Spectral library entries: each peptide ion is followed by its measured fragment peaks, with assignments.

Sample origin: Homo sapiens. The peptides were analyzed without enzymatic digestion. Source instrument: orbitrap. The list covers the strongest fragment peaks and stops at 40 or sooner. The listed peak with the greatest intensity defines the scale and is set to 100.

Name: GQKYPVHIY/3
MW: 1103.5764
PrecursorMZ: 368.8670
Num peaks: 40
84.045 9 imm. Q-17
84.081 22 imm. K-17
86.097 61 imm. L/I
89.060 5
99.092 21
107.049 11
110.072 38 imm. H
120.081 26
129.102 57
132.102 5
133.086 5
136.076 100 imm. Y
165.055 11
169.060 7 b2-17
182.081 15 y1
186.087 7 b2
223.155 10 internal HI-28
237.091 7
237.136 18 internal VH
240.134 10
243.088 5
251.150 13 internal HI
265.130 6
285.098 8
314.677 5 y5^2+
334.186 23 internal PVH
350.217 8 internal VHI
375.203 9
378.214 8
403.197 5
415.196 20
422.796 5
432.223 40 y3
447.273 11 internal PVHI
449.250 20 a4
477.246 10 b4
531.291 5 y4
628.343 15 y5
709.365 8
855.463 7
Probability correct: 0.99

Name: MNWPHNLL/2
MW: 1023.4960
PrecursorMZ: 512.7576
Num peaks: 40
72.082 20
84.082 11
86.097 96 imm. L/I
87.056 6 imm. N
104.054 100 imm. M
110.072 25 imm. H
120.081 86
126.055 8
129.103 27
132.102 10 y1
136.076 54
154.050 10
159.092 33 imm. W
165.055 9
166.086 20
171.077 10
182.082 13
189.087 48
200.140 6
201.069 17
209.140 13
217.082 29
228.135 8
229.064 13 b2-17
233.166 33
235.121 20
246.091 30 b2
252.110 15
253.118 5
310.177 9
343.162 16
349.164 12 internal PHN
462.243 15 internal PHNL
496.287 20 y4
532.240 31
593.344 34 y5
645.324 24
661.318 8
765.415 13
808.388 99
Probability correct: 0.98

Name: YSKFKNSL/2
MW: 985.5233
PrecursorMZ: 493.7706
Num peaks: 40
70.066 5
72.082 17
84.081 17 imm. K-17
86.097 17 imm. L/I
102.056 9
110.072 41
120.081 6 imm. F
129.103 50
132.102 7 y1
136.076 100 imm. Y
178.087 6
202.083 4 internal NS
216.135 11 internal SK
219.134 9 y2
223.108 21 a2
251.103 8 b2
276.172 8 internal KF
421.238 4
461.273 8 y4
485.284 5
509.248 8
526.266 4 b4
586.328 4
605.339 4
608.341 19 y5
614.326 6
620.313 3
637.343 8
648.310 12
692.375 5
715.368 3
719.408 7 y6-17
736.436 20 y6
737.423 3
743.368 7
806.448 5 y7-17
823.468 23 y7
873.435 5
886.470 6
914.465 4
Probability correct: 0.99

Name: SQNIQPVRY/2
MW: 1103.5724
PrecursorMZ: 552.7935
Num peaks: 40
84.045 11 imm. Q-17
84.081 11
86.097 79 imm. L/I
102.055 10
105.066 9
110.071 11
120.081 30
129.102 22
136.061 49
136.075 100 imm. Y
142.123 7
145.097 14
155.081 14
165.054 11
173.092 11
182.081 19 y1
187.144 18
197.128 6
201.135 7
207.112 21
215.138 12
216.097 21 b2
218.845 8
223.107 12
265.118 6
284.124 18
285.097 10
302.133 9
329.116 16
534.304 21 y4
544.249 6
660.333 8
662.364 7 y5
668.345 6 b6
676.337 13
740.334 26
889.477 15 y7
890.365 42
991.435 55
992.420 14
Probability correct: 0.99

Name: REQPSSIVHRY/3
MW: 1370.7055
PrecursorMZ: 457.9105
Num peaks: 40
110.072 14 imm. H
129.102 21
136.076 15 imm. Y
157.097 6
167.082 3
173.128 5
182.081 5 y1
238.124 8 y3^2+
268.139 2 b2-18
277.142 9
277.166 2
286.151 11 b2
290.647 2 b5-18^2+
294.168 6 internal HR
303.178 5
312.178 7
338.183 11 y2
386.215 7 a3
397.184 5 b3-17
411.246 9
414.210 87 b3
475.241 67 y3
557.283 3 y4-17
570.297 2 a5
574.311 100 y4
580.282 10 b5-18
598.292 10 b5
657.331 14 a6
667.318 34 b6-18
673.388 4
685.328 52 b6
687.399 20 y5
770.418 23 a7
774.426 43 y6
786.472 3
798.410 19 b7
861.463 9 y7
869.488 3
958.513 2 y8
1371.714 32 prec
Probability correct: 0.99

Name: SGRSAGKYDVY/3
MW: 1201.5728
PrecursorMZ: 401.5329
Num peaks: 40
84.045 5
84.082 19 imm. K-17
86.097 13
88.040 2 imm. D
91.055 5
110.072 4
112.087 6 imm. R-17
115.087 2
119.050 6
120.081 3
123.045 5
129.103 22
136.076 100 imm. Y
147.044 5
165.055 45
182.082 48 y1
187.108 5
226.119 2
279.099 4 internal YD
301.162 2 b3
305.151 2
369.260 5
373.239 2
390.212 3
404.211 3 b8^2+
431.239 2 a5
459.230 3 b5
516.253 7 b6
533.278 15
644.348 11 b7
661.373 4
759.373 3
779.413 3 a8
789.402 9 b8-18
807.410 3 b8
904.429 3 b9-18
922.436 22 b9
975.494 3
993.513 16
1202.583 18 prec
Probability correct: 0.99